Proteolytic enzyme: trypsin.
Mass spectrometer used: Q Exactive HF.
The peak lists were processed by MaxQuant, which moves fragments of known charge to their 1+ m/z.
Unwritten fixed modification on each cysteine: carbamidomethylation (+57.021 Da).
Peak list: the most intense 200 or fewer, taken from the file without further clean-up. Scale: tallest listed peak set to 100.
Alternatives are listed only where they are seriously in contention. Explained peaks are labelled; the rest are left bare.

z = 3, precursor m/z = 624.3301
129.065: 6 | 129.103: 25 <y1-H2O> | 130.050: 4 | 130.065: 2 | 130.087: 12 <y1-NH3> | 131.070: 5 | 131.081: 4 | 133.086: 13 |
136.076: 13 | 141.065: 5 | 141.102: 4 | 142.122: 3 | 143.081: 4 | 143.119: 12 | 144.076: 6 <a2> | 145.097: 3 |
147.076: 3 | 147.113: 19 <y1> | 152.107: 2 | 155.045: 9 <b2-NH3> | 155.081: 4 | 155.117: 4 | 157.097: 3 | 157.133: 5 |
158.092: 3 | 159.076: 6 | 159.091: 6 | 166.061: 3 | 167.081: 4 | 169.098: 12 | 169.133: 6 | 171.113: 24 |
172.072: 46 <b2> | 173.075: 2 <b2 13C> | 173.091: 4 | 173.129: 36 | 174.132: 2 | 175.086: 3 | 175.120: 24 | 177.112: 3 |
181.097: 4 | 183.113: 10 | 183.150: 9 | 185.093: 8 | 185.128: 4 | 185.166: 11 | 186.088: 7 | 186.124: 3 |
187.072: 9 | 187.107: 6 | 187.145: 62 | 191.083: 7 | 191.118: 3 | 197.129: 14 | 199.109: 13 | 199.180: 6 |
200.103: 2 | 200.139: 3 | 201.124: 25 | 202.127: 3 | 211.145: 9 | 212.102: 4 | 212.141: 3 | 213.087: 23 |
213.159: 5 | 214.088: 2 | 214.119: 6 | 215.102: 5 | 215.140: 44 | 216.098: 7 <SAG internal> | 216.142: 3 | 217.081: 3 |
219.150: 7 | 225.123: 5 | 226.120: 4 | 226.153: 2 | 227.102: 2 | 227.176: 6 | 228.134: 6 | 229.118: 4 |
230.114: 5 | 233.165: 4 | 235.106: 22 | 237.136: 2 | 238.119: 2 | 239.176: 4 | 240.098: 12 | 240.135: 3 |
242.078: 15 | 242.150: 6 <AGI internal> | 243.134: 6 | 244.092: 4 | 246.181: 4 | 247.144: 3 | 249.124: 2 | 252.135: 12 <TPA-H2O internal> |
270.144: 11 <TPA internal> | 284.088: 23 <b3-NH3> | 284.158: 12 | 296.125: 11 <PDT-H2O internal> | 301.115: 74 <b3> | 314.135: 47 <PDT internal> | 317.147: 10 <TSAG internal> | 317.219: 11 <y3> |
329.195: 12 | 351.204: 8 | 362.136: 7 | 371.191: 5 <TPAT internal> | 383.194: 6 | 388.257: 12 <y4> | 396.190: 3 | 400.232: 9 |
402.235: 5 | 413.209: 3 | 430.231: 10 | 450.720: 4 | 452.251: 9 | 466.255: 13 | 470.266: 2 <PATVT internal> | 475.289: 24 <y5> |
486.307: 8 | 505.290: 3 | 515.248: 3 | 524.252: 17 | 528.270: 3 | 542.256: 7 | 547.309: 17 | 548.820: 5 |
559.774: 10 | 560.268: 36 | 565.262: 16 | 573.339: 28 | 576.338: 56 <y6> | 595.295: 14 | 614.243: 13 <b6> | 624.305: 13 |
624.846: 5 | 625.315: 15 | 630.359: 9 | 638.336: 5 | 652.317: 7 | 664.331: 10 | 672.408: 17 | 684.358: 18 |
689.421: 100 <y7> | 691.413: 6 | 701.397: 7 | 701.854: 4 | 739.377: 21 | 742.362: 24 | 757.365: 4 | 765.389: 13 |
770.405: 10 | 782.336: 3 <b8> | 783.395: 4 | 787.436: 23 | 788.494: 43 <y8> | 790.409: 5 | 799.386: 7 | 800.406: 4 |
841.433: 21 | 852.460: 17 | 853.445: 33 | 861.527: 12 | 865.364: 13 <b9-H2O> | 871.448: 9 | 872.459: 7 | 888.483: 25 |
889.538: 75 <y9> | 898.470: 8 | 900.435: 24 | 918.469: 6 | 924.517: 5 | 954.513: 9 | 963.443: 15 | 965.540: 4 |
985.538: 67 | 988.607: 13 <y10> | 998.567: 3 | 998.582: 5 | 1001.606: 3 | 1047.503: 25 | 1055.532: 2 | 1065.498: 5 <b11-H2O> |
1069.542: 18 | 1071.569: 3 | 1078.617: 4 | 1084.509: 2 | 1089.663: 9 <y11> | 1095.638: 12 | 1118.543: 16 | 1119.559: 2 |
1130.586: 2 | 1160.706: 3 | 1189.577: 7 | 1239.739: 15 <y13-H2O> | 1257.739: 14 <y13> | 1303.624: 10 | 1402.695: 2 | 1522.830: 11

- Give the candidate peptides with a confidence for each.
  {"NGEPDTPATVTVITSAGIK": "99%"}

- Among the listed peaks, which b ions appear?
  b2, b3, b6 and b8.

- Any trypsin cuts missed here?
  None present.

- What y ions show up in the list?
  y1, y3, y4, y5, y6, y7, y8, y9, y10, y11 and y13.

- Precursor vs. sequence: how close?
  The deviation from the calculated m/z of 624.3301 is +0.1 ppm.